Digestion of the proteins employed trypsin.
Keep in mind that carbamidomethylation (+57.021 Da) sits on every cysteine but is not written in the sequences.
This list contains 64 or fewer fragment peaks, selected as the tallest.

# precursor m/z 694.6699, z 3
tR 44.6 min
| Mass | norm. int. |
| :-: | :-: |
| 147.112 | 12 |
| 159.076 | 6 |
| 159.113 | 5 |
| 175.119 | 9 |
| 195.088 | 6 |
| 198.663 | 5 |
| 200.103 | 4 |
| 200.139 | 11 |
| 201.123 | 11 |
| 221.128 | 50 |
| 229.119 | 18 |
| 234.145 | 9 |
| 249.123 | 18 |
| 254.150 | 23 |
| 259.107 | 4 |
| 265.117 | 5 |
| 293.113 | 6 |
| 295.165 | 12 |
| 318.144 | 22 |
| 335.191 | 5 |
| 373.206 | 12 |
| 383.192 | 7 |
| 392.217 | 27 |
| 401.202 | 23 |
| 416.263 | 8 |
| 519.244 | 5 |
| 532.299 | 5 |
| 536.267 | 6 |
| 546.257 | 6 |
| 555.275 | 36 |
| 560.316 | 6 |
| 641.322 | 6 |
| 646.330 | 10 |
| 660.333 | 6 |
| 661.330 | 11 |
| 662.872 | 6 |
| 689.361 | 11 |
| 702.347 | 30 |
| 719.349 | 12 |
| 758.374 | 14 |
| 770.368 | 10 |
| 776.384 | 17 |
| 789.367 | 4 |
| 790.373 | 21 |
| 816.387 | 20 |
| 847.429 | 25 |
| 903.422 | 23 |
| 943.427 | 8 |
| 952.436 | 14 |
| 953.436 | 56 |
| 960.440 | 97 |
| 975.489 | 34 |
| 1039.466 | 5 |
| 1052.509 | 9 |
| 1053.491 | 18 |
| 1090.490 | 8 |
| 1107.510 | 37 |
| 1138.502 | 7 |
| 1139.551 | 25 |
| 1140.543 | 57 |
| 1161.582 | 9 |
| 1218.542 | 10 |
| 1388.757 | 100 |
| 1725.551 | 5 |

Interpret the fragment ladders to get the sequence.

The 3+ precursor at m/z 694.6699 corresponds to a neutral mass of 2080.988 Da.

Stepping through the y ions from the C-terminus, beginning from water plus a proton (19.018):
y1 147.112: +128.094 = K
y2 234.145: +87.033 = S
y3 335.191: +101.046 = T
y4 392.217: +57.026 = G
y5 555.275: +163.058 = Y
y6 702.347: +147.072 = F
y7 816.387: +114.040 = N
y8 903.422: +87.035 = S
y9 960.440: +57.018 = G
y10 1107.510: +147.070 = F
The whole peptide (MH+) lies 974.49 above the last y ion, matching an unread stretch

b ladder as read from the N-terminus, with a proton (1.007) as the base:
b2 200.139: +199.132 = a gap that fits A + K (order open)
b? 560.316: +360.177 = an unread stretch
b? 689.361: +129.045 = E
b? 776.384: +87.023 = S
b? 847.429: +71.045 = A
b? 975.489: +128.060 = Q

So far the sequence reads [gap 199.132][gap 360.177]ESAQFGSNFYGTSK, with masses in place of the unread parts.

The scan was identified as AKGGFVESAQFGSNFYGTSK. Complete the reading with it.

199.132: AK, 199.132 by calculation
360.177: GGFV, 360.180 by calculation
Total: 2080.985 Da calculated, 2080.988 Da from the precursor.

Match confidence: firm, 99%
Matched peaks: 147.112 -> y1+ +K; 234.145 -> y2+ +S; 335.191 -> y3+ +T; 392.217 -> y4+ +G; 555.275 -> y5+ +Y; 702.347 -> y6+ +F; 816.387 -> y7+ +N; 903.422 -> y8+ +S; 960.440 -> y9+ +G; 1107.510 -> y10+ +F; 200.139 -> b2+ +AK; 560.316 -> b6+; 689.361 -> b7+ +E; 776.384 -> b8+ +S; 847.429 -> b9+ +A; 975.489 -> b10+ +Q; 943.427 -> y9-NH3+; 1090.490 -> y10-NH3+; 1218.542 -> y11-NH3+; 758.374 -> b8-H2O+; 1161.582 -> b12-H2O+; 159.076 -> int(SA); 200.103 -> int(AQ); 201.123 -> int(VE-CO); 229.119 -> int(VE)
Likely also present: TFSVYEEDLQR/2 at m/z 693.83, with 175.119 -> y1+; 249.123 -> b2+; 416.263 -> y3+; 660.333 -> y5+; 789.367 -> y6+; 952.436 -> y7+